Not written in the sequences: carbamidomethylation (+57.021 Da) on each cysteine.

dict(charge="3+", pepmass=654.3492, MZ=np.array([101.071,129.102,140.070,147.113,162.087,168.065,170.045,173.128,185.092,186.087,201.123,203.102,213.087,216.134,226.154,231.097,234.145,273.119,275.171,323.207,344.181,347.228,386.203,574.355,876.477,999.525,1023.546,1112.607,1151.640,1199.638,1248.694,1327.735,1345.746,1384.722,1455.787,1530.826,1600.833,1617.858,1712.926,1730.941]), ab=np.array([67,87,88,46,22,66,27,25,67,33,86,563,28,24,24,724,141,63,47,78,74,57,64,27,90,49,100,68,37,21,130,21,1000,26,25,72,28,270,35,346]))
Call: TELSGQPPKFGGSTGGLLSK
ID confidence: very high
Chemical formula: C86H141N23O29
Explained intensity: 90%
Bonds covered: 12 of 19
From protein: Photosystem I reaction center subunit II (psaD, P19569)
Residues whose order the peaks leave open: T1-E2, G5-Q6, G11-T14, G15-L17
Marked peaks: 101.071 Q immonium | 129.102 y1-H2O | 147.113 y1 | 173.128 internal LS-CO | 186.087 internal GQ | 201.123 internal LS | 203.102 a2 | 213.087 b2-H2O | 216.134 y2-H2O | 226.154 internal PK | 231.097 b2 | 234.145 y2 | 273.119 internal SGQ | 323.207 internal PPK | 344.181 b3 | 347.228 y3 | 386.203 internal LSGQ | 574.355 y6 | 876.477 y10 | 1023.546 y11 | 1151.640 y12 | 1248.694 y13 | 1327.735 y14-H2O | 1345.746 y14 | 1455.787 y15-H2O | 1530.826 y16 | 1600.833 y17-NH3 | 1617.858 y17 | 1712.926 y18-H2O | 1730.941 y18

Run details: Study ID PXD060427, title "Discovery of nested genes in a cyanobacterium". organism=Synechocystis sp. PCC 6803. Sample details: strain: PCC 6803; material: cells; genotype: wild type with plasmid pVZ322S expressing Slr1079-3xFLAG; treatment: bait: Slr1079-3xFLAG; time: 24 h after rhamnose induction; medium: CD medium (high-density cultivation); extract: anti-FLAG co-immunoprecipitation eluate. Peptides were produced with trypsin as the protease. Instrument = Q Exactive HF. Fragment m/z values are singly charged equivalents where a charge could be assigned, and as recorded otherwise.